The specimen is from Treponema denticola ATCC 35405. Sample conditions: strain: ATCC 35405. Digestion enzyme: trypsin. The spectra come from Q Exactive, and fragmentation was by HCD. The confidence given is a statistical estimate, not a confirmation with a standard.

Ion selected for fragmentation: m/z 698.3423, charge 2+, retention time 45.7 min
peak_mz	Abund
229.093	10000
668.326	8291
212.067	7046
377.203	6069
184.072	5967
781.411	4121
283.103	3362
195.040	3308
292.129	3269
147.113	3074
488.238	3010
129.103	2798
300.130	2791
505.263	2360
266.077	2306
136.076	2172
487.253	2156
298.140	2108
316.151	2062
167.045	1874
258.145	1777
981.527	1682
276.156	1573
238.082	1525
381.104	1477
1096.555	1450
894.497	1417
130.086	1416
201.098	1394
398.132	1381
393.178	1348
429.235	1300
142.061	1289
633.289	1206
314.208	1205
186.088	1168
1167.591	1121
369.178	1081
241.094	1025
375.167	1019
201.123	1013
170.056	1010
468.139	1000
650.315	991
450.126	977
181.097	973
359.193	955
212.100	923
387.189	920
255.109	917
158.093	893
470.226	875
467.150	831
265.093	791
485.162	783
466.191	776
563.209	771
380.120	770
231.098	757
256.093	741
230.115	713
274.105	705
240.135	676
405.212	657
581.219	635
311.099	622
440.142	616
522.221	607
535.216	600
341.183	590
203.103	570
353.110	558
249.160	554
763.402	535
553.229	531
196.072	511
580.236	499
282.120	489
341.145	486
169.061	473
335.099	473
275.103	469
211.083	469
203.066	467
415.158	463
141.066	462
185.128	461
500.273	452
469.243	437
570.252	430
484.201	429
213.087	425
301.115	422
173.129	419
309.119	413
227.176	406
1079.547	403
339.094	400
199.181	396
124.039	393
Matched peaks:
y1 +K	147.11
y2 +E	276.16
y3 +T	377.20
y4 +Q	505.26
y5 +Y	668.33
y6 +I	781.41
y7 +L	894.50
y8 +S	981.53
y9 +D	1096.56
y10 +A	1167.59
b2 +NN	229.09
b3 +A	300.13
b4 +D	415.16
y1-H2O	129.10
y1-NH3	130.09
y2-H2O	258.15
y3-H2O	359.19
y4-H2O	487.25
y4-NH3	488.24
y5-H2O	650.32
y6-H2O	763.40
b2-H2O	211.08
b2-NH3	212.07
b3-H2O	282.12
b3-NH3	283.10
b4-NH3	398.13
b5-NH3	485.16
a2	201.10
internal NA-CO	158.09
internal SL-CO	173.13
internal NA	186.09
internal LI-CO	199.18
internal SL	201.12
internal DS	203.07
internal TE-CO	203.10
internal TE-H2O	213.09
internal LI	227.18
internal QT	230.12
internal TE	231.10
internal ADS-H2O	256.09
internal ADS	274.11
internal YQ	292.13
internal DSL-H2O	298.14
internal NAD	301.12
internal SLI	314.21
internal DSL	316.15
internal YQT-H2O	375.17
internal ADSL	387.19
internal YQT	393.18
internal IYQ	405.21
internal DSLI	429.24
internal YQTE	522.22
imm Y	136.08
Best hit: NNADSLIYQTEK
Probability: 0.99
Competing matches: none in contention
Molecular formula: C59H94N16O23
Intensity explained: 69%
Neutral mass: 1394.670 Da
Order not fixed by the main ion series: none